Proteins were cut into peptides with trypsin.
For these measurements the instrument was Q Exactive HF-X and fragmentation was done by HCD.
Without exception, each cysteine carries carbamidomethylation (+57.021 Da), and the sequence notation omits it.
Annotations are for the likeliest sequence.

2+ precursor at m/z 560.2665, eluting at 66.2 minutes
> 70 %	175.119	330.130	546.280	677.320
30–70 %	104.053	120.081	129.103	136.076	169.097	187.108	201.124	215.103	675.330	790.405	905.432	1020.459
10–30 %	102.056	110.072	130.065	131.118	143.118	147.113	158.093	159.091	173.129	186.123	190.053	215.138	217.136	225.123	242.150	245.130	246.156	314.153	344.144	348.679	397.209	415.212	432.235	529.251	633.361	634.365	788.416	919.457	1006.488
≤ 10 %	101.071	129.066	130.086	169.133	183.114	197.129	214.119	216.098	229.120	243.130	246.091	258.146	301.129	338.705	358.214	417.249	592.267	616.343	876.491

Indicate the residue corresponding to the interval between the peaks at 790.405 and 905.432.
The gap equals 115.027 and corresponds to aspartate (D), which has a residue mass of 115.027.

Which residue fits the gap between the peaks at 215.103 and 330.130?
The gap is 115.027, which matches aspartate (D), residue mass 115.027.

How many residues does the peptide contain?
Residue count: 9.

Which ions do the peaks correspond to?
175.119 (y1), 246.156 (y2), 432.235 (y3), 546.280 (y4), 677.320 (y5), 790.405 (y6), 905.432 (y7), 1020.459 (y8), 215.103 (b2), 330.130 (b3), 158.093 (y1-NH3), 415.212 (y3-NH3), 529.251 (y4-NH3), 187.108 (a2), 201.124 (int. DL-CO), 229.120 (int. DL), 246.091 (int. MN), 301.129 (int. NW), 344.144 (int. DDL), 104.053 (Imm-M), 159.091 (Imm-W)

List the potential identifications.
VDDLMNWAR
How sure: 99%

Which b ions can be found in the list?
b2 and b3.